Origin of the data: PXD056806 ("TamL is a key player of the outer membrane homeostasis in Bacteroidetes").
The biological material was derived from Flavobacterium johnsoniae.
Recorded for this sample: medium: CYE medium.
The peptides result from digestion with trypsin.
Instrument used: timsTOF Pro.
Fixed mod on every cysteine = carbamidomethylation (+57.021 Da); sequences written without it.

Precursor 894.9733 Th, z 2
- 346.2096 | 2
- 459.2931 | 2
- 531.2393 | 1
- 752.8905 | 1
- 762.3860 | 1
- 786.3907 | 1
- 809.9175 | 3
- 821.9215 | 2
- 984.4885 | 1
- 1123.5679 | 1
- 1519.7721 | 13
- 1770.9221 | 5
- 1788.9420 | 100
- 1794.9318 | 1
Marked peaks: 346.21 -> y3 +QAK, 459.29 -> y4 +I, 984.49 -> y8, 1519.77 -> y13, 809.92 -> y14++ +V, 786.39 -> b14++, 821.92 -> b15++ +A, 1788.94 -> precursor
Sequence: VAVPTTVHCDHLIQAK (prob. 0.90)
Chemical formula: C78H129N23O23S
Precursor error: -1.8 ppm
Intensity explained: 92%
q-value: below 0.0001
Measured neutral mass: 1787.932 Da